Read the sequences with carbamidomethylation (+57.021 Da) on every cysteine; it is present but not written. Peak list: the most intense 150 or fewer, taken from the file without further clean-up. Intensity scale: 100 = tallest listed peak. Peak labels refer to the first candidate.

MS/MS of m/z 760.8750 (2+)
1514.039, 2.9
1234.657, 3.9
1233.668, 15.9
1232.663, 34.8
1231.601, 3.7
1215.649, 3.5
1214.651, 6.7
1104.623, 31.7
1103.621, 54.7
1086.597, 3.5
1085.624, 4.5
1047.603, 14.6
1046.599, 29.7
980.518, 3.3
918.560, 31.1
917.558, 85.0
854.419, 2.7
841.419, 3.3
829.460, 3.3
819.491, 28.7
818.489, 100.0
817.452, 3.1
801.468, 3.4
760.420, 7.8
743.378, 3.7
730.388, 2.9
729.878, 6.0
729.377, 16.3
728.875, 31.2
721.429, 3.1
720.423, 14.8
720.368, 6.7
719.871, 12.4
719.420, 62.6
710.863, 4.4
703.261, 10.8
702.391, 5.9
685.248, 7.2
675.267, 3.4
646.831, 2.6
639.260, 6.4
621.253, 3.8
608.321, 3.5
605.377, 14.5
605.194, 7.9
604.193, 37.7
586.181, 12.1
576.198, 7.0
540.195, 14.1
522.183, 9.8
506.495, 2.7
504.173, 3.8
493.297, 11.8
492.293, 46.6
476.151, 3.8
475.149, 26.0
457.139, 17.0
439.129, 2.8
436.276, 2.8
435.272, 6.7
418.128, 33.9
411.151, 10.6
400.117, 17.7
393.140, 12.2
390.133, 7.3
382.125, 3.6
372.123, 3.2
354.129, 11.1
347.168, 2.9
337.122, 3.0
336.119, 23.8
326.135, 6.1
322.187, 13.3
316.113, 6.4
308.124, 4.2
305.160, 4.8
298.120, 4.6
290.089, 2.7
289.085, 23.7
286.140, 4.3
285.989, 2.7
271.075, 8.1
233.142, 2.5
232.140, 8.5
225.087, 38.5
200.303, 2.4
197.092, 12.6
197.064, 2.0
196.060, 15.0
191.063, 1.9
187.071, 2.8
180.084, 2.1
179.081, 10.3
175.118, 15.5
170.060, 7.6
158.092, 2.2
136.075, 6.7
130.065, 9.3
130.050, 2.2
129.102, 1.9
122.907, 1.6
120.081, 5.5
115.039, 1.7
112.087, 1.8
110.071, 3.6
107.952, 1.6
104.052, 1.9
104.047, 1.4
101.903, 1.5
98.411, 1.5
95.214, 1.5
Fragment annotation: 175.12 y1, 322.19 y2, 435.27 y3, 492.29 y4, 605.38 y5, 719.42 y6, 818.49 y7, 917.56 y8, 1046.60 y9, 1103.62 y10, 1232.66 y11, 289.09 b2, 418.13 b3, 475.15 b4, 604.19 b5, 703.26 b6, 158.09 y1-NH3, 305.16 y2-NH3, 702.39 y6-NH3, 801.47 y7-NH3, 1086.60 y10-NH3, 1214.65 y11-H2O, 608.32 y11-NH3^2+, 271.08 b2-H2O, 400.12 b3-H2O, 457.14 b4-H2O, 586.18 b5-H2O, 685.25 b6-H2O, 130.05 a1, 390.13 a3, 576.20 a5, 675.27 a6, 187.07 internal EG, 286.14 internal GEV, 316.11 internal EGE, 104.05 M immonium, 112.09 R-NH3 immonium, 120.08 F immonium, 290.09 b2 13C, 436.28 y3 13C, 476.15 b4 13C, 493.30 y4 13C, 605.19 b5 13C, 720.42 y6 13C, 721.43 y6 13C2, 819.49 y7 13C, 918.56 y8 13C, 1047.60 y9 13C, 1104.62 y10 13C, 1215.65 y11-H2O 13C, 1233.67 y11 13C
Suggested sequence: (fo)-EMEGEVVNIGLFR, 0.80
Precursor neutral mass: 1519.735 Da

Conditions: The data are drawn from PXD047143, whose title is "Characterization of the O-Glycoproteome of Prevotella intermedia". The biological material was derived from Prevotella intermedia ATCC 25611 = DSM 20706. Sample conditions: strain: ATCC 25611. enzyme=trypsin. Run on Orbitrap Fusion Lumos.